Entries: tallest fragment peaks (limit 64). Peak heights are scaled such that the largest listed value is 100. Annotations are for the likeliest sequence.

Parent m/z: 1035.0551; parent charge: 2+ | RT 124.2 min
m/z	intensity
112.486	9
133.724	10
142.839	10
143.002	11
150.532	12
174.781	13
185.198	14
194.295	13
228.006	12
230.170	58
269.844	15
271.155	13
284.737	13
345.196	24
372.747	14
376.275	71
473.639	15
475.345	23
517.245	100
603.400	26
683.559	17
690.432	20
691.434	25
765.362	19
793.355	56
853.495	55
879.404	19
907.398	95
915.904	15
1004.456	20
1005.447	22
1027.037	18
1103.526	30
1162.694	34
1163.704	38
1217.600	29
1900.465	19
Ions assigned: [(376.275, "y(1)"), (475.345, "y(2)"), (603.400, "y(4)"), (690.432, "y(5)"), (853.495, "y(6)"), (1162.694, "y(9)"), (345.196, "b(1)"), (517.245, "b(3)"), (793.355, "b(5)"), (907.398, "b(6)"), (1004.456, "b(7)"), (1103.526, "b(8)"), (765.362, "a(5)"), (879.404, "a(6)"), (230.170, "whole tag"), (1163.704, "y(9) M+1")]
Peptide: [+229.1629]-DGDFENPVLYSGAVK[+229.1629]
Match confidence: 0.99
Close rivals: n/a
PTMs: a TMT 6/10/11-plex tag on the N-terminus and a TMT 6/10/11-plex tag on K15
Chemical formula: C88[13C]8H147N19[15N]2O29
Share of listed intensity explained: 68%
Cleavages seen: 11 of 14
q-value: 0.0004
Protein: Endoplasmic reticulum resident protein 29 (ERP29, A0ABI8AEB0)
Location: 123-137
Protein's organism: Felis catus
Measured neutral mass: 2068.096 Da
Residues whose order the peaks leave open: G2-D3, F4-E5, G12-A13

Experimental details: The sample was sourced from Felis catus. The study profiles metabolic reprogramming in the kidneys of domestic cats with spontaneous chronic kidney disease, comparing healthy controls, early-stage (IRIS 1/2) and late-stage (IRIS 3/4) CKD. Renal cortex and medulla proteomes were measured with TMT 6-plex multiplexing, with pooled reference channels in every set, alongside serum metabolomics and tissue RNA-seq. The sample: material: kidney cortex. Digestion protease: trypsin. Measured on Orbitrap Fusion Lumos.